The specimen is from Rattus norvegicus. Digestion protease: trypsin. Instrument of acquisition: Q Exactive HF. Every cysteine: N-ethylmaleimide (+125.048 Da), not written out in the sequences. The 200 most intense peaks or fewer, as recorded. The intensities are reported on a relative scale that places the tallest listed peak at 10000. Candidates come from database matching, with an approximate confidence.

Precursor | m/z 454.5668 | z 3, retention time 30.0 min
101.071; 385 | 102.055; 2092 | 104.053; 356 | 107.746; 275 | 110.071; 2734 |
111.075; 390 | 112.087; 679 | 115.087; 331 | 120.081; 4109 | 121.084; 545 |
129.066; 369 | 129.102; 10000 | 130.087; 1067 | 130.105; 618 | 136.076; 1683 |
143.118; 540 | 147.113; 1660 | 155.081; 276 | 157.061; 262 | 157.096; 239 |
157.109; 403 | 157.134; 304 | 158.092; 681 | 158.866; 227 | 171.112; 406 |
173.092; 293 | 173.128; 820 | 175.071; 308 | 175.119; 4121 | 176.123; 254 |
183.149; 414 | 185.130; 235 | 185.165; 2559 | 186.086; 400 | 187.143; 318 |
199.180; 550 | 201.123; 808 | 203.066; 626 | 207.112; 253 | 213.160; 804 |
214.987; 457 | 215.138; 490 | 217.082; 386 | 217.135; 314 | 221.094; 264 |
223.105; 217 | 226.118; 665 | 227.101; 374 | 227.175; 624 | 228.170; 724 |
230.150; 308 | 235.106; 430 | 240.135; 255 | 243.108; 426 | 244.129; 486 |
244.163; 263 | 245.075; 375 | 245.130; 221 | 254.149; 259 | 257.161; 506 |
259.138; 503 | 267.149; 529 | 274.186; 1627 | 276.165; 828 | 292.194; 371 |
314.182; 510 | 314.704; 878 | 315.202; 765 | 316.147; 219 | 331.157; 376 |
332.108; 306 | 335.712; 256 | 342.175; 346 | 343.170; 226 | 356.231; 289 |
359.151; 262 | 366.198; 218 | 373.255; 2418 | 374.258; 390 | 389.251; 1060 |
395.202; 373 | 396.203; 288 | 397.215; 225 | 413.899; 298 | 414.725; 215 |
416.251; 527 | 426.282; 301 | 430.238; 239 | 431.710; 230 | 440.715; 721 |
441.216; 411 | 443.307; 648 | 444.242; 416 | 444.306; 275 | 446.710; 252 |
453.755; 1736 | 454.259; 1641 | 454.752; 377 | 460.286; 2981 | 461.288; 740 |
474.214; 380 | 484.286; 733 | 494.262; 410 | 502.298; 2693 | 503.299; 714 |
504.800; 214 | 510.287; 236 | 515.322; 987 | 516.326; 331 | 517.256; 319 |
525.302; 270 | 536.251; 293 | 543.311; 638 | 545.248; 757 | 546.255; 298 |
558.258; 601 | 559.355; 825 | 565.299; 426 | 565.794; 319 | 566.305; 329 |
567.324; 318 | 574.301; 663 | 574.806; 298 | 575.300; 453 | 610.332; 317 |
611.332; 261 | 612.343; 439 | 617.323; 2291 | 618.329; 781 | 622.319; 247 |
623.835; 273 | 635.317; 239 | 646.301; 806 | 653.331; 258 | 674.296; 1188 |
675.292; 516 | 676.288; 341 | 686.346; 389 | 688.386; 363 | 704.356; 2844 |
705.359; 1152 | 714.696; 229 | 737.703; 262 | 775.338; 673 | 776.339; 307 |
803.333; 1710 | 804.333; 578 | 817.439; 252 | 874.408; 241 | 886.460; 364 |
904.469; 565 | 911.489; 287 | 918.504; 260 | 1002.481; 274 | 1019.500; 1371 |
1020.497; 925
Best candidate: ARDMAEEVAITR, 99%
Modified residues: none
Theoretical neutral mass: 1360.6769 Da
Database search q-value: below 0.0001
Neutral mass: 1360.679 Da
Order taken from the database: A1-D3
Fragment ions: 175.119 [y(1)], 460.286 [y(4)], 102.055 [imm(E)], 803.333 [b(7)], 1019.500 [y(9)], 674.296 [b(6)], 389.251 [y(3)], 1020.497 [y(9) 13C], 276.165 [y(2)], 559.355 [y(5)], 545.248 [b(5)], 461.288 [y(4) 13C], 158.092 [y(1)-NH3], 112.087 [imm(R-NH3)], 775.338 [a(7)], 804.333 [b(7) 13C], 259.138 [y(2)-NH3], 157.109 [y(1)-H2O], 474.214 [b(4)], 688.386 [y(6)], 104.053 [imm(M)], 517.256 [a(5)], 776.339 [a(7) 13C], 546.255 [b(5) 13C], 1002.481 [y(9)-NH3], 176.123 [y(1) 13C], 817.439 [y(7)], 343.170 [b(3)]
Apparently also in the isolation window: IVKDSLSDEVVR, 3+, precursor 453.92. Ions: 213.160 [b(2)], 274.186 [y(2)], 373.255 [y(3)], 502.298 [y(4)], 543.311 [b(5)], 617.323 [y(5)], 704.356 [y(6)], 904.469 [y(8)]